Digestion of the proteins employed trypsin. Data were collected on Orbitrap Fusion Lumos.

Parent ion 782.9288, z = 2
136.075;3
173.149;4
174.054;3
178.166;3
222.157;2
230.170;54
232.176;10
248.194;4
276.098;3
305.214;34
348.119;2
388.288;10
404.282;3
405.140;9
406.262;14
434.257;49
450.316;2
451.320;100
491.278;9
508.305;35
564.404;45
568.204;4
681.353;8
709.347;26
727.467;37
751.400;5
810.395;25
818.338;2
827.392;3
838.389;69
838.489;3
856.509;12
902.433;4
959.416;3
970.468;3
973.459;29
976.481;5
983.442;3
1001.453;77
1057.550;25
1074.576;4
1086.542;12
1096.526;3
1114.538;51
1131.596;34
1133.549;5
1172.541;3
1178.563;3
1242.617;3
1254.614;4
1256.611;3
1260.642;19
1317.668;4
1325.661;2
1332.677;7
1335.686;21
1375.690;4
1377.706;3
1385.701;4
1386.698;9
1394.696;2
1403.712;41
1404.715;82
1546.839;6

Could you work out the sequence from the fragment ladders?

With a charge of 2+, the precursor at m/z 782.9288 amounts to 1563.843 Da as a neutral molecule.

y fragments, read from the C-terminus, starting with one water and one proton (19.018):
y1 451.320: +432.302 = K(+304.21)
y2 564.404: +113.084 = L/I
y3 727.467: +163.063 = Y
y4 856.509: +129.042 = E
y 1074.576: +218.067 = tentatively A + M(+15.99), or M + S, order unknown
y 1131.596: +57.020 = G
From: last y ion; to: whole peptide (MH+); difference: 433.25 = E with the terminal +304.21

Series: b; read from: N-terminus; start: a proton (1.007):
b1 434.257: +433.250 = E with the terminal +304.21
b2 491.278: +57.021 = G
b 709.347: +218.069 = tentatively A + M(+15.99), or M + S, order unknown
b 838.389: +129.042 = E
b 1001.453: +163.064 = Y
b 1114.538: +113.085 = L/I
From the last b ion to the whole peptide (MH+ - H2O): 432.30 = K(+304.21)

Sequence with mass gaps: [+304.2071]-EG{218.069}EYLK[+304.2071]. L is written for L/I.

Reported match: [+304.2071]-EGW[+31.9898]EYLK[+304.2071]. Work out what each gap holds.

W[+31.9898] accounts for the 218.069 gap (calc. 218.069).
The whole peptide comes to 1563.843 Da, against 1563.843 measured.

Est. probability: 0.90
Fragment ions: y1 = 451.320 | y2 = 564.404 | y3 = 727.467 | y4 = 856.509 | y5 = 1074.576 | y6 = 1131.596 | b1 = 434.257 | b2 = 491.278 | b3 = 709.347 | b4 = 838.389 | b5 = 1001.453 | b6 = 1114.538 | y5-NH3 = 1057.550 | b5-H2O = 983.442 | b6-H2O = 1096.526 | a1 = 406.262 | a3 = 681.353 | a4 = 810.395 | a5 = 973.459 | a6 = 1086.542 | int GW[+31.9898] = 276.098 | int W[+31.9898]E = 348.119 | int GW[+31.9898]E = 405.140 | int GW[+31.9898]EY = 568.204 | immonium Y = 136.075 | whole tag = 305.214